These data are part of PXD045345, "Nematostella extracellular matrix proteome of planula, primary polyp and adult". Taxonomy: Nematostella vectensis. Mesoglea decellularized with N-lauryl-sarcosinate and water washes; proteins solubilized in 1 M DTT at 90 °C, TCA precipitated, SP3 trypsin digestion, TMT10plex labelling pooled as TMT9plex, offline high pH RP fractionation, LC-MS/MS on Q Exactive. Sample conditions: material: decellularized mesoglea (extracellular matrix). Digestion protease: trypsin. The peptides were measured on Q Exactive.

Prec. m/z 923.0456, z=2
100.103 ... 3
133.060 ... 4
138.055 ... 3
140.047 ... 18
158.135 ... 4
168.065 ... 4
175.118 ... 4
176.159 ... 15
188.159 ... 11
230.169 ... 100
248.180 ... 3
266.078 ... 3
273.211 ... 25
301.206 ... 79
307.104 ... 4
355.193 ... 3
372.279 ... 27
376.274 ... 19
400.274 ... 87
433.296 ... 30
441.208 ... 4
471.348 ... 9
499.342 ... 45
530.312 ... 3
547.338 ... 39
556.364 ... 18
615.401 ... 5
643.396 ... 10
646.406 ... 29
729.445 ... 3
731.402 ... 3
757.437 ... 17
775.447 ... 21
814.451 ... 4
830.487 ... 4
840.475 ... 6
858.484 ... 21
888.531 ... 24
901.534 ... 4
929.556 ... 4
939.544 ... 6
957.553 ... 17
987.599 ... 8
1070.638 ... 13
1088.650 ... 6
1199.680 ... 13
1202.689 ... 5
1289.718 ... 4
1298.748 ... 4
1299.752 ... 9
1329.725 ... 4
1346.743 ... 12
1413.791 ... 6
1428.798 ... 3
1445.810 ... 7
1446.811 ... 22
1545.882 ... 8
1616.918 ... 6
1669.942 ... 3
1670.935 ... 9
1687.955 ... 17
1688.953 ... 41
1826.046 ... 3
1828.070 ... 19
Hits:
1) [TMT6plex]-AVVGSNTVLEVNGK[TMT6plex] | high, 99%
Modified residues: a TMT 6/10/11-plex tag on the N-terminus and a TMT 6/10/11-plex tag on K14 | Measured neutral mass: 1844.077 Da | Peptide ends: one end was not made by the enzyme | Order taken from the database: none
Identified fragments: whole tag (230.169) | b2 (400.274) | b1 (301.206) | b3 (499.342) | y3 (547.338) | y2 (433.296) | y4 (646.406) | a2 (372.279) | a1 (273.211) | y6 (888.531) | b7 (858.484) | y5 (775.447) | y1 (376.274) | b4 (556.364) | b8 (957.553) | b6 (757.437) | b10 (1199.680) | b9 (1070.638) | y11 (1346.743) | b5 (643.396) | a3 (471.348) | y7 (987.599) | y12 (1445.810) | b8-18 (939.544) | y8 (1088.650) | b7-18 (840.475) | a5 (615.401) | y9 (1202.689) | a7 (830.487) | y11-17 (1329.725) | b11 (1298.748) | y10 (1289.718) | a8 (929.556) | y3-17 (530.312) | a6 (729.445)